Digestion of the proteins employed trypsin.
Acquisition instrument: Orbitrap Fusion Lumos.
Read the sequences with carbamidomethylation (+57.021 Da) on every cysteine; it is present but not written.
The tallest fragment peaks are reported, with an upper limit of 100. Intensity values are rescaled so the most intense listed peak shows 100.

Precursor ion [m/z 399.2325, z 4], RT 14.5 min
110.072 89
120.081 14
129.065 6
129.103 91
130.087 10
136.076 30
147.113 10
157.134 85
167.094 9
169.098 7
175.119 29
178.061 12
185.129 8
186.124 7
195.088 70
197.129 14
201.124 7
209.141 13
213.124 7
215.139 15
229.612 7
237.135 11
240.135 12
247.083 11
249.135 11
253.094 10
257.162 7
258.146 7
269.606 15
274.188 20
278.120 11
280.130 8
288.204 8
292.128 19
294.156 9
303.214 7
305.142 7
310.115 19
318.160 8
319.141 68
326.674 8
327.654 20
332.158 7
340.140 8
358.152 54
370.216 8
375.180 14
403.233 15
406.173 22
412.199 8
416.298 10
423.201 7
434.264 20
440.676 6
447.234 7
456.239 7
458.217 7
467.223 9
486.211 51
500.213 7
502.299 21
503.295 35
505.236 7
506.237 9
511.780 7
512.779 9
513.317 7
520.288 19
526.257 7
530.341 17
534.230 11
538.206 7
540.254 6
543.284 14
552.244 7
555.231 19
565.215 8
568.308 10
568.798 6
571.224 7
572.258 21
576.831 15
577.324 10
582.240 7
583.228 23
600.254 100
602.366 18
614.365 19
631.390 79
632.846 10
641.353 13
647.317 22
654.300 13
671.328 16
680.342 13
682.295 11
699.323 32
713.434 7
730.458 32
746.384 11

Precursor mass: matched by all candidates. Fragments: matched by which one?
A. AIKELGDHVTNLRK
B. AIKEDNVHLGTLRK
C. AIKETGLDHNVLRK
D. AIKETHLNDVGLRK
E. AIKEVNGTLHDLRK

A, i.e. AIKELGDHVTNLRK.

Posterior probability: 0.99
Peak labels: 110.072 = Imm-H, 129.103 = y1-H2O, 130.087 = y1-NH3, 147.113 = y1, 157.134 = a2, 185.129 = b2, 213.124 = b4-NH3++, 257.162 = y4-NH3++, 303.214 = y2, 310.115 = internal GDH, 416.298 = y3, 423.201 = internal LGDH, 434.264 = y7++, 511.780 = y9-NH3++, 513.317 = y4-NH3, 520.288 = y9++, 530.341 = y4, 576.831 = y10++, 614.365 = y5-NH3, 631.390 = y5, 641.353 = y11++, 713.434 = y6-NH3, 730.458 = y6